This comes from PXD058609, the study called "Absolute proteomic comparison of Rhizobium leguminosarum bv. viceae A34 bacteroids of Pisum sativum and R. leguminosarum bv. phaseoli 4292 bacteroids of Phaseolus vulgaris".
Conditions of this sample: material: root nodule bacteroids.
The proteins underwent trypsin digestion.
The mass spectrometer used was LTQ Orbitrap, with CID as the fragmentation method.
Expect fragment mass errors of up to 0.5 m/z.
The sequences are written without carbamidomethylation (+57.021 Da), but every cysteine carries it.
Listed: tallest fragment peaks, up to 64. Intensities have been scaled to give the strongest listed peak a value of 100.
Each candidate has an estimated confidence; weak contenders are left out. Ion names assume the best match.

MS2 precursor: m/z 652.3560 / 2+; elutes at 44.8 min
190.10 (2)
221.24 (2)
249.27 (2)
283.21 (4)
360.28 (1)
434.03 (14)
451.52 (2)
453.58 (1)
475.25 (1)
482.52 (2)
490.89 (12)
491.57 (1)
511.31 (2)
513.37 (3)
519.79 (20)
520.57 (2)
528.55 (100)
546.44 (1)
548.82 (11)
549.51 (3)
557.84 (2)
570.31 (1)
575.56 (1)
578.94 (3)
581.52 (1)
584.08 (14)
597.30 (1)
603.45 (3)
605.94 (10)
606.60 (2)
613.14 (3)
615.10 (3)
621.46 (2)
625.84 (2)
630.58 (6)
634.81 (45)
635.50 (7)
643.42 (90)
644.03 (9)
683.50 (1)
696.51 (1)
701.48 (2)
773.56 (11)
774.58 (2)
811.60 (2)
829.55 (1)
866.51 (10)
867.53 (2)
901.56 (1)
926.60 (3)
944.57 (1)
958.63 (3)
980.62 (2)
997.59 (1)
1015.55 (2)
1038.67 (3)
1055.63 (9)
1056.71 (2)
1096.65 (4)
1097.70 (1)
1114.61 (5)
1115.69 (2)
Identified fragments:
y6+ 603.45
y8+ +GL 773.56
y10+ +GK 958.63
y11+ +P 1055.63
y11++ 528.55
y12++ +T 578.94
b11+ 1114.61
b12++ +N 615.10
y11-NH3+ 1038.67
b5-H2O+ 513.37
b9-H2O+ 926.60
b11-H2O+ 1096.65
b12-H2O++ 605.94
a2+ 221.24
p-H2O++ 643.42
y8+ M+1 774.58
y11+ M+1 1056.71
b11+ M+1 1115.69
Proposed sequence: FTPGKGLKDAVNG
Probability: 0.99
Elemental formula: C58H94N16O18
Calculated mass: 1302.6932 Da
Backbone bonds with an ion: 7 of 12
Residues whose order the peaks leave open: G4-K5, G6-L7, K8-V11